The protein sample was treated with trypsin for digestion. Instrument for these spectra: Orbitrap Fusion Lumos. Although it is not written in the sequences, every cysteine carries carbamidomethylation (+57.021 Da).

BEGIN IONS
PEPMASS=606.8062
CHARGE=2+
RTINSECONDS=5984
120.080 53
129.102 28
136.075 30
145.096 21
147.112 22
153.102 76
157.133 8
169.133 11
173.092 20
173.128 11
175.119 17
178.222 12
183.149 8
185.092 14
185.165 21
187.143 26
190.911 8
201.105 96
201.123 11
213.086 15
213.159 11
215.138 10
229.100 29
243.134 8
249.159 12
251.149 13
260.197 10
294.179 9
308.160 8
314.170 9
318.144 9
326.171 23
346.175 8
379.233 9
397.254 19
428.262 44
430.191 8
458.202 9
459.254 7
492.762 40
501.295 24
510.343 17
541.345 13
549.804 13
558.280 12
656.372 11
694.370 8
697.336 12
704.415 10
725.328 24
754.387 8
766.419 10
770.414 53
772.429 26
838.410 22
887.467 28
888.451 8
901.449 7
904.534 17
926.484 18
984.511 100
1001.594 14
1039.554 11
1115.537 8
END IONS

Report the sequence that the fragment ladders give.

The precursor at m/z 606.8062 with charge 2+ has a neutral mass of 1211.598 Da.

y series, reading in from the C-terminus, initial value water plus a proton (19.018):
y1 147.112: +128.094 = K
y2 260.197: +113.085 = L/I
y3 397.254: +137.057 = H
y4 510.343: +113.089 = L/I
y6 772.429: +262.086 = a gap that could be D + F, or M + M
y7 887.467: +115.038 = D
y8 984.511: +97.044 = P
y9 1115.537: +131.026 = M
Last y ion to MH+: 97.07 = P

Combined: PMPD[262.086 Da]LHLK. These steps give only the mass of each gap. L stands for leucine or isoleucine, which have the same mass.

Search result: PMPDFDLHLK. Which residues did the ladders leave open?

- FD: calculated 262.095, observed 262.086
The whole peptide comes to 1211.601 Da, against 1211.598 measured.

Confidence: near certain, 99%
Matched peaks: 984.51 y8, 201.11 a2, 120.08 Imm-F, 492.76 y8 2+, 229.10 b2, 129.10 y1-H2O, 887.47 y7, 772.43 y6, 725.33 PDFDLH internal, 147.11 y1, 397.25 y3, 510.34 y4, 558.28 y9 2+, 260.20 y2, 1115.54 y9